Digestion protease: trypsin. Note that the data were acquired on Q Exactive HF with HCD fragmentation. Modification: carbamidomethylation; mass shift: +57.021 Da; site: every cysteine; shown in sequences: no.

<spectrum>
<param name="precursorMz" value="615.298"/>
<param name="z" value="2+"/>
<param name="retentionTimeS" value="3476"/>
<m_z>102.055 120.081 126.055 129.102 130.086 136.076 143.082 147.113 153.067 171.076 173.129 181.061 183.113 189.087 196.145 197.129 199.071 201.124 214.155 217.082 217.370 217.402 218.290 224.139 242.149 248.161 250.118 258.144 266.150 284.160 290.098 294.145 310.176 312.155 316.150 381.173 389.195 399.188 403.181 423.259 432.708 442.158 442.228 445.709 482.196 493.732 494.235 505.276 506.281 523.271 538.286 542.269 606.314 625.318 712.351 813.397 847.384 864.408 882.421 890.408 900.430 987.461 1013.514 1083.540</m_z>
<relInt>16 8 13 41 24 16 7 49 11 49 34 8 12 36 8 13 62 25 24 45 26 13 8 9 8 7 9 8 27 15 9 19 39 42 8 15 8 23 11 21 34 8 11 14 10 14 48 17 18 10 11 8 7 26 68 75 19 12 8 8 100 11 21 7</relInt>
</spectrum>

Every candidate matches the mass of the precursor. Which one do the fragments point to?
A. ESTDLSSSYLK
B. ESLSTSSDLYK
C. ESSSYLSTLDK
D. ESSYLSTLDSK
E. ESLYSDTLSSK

Choose B, ESLSTSSDLYK. How many b and y ions does each candidate match? 4 for A, 10 for B, 3 for C, 3 for D and 4 for E.

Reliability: 99%
Ions assigned:
102.06  a1
129.10  y1-H2O
130.09  y1-NH3
136.08  immonium Y
147.11  y1
173.13  int(SL-CO)
183.11  int(SL-H2O)
189.09  a2
199.07  b2-H2O
201.12  int(SL)
217.08  b2
290.10  int(SSD)
310.18  y2
312.16  b3-H2O
316.15  int(SDL)
399.19  b4-H2O
403.18  int(SSDL)
423.26  y3
538.29  y4
542.27  y10-NH3^2
625.32  y5
712.35  y6
813.40  y7
882.42  y8-H2O
900.43  y8
1013.51  y9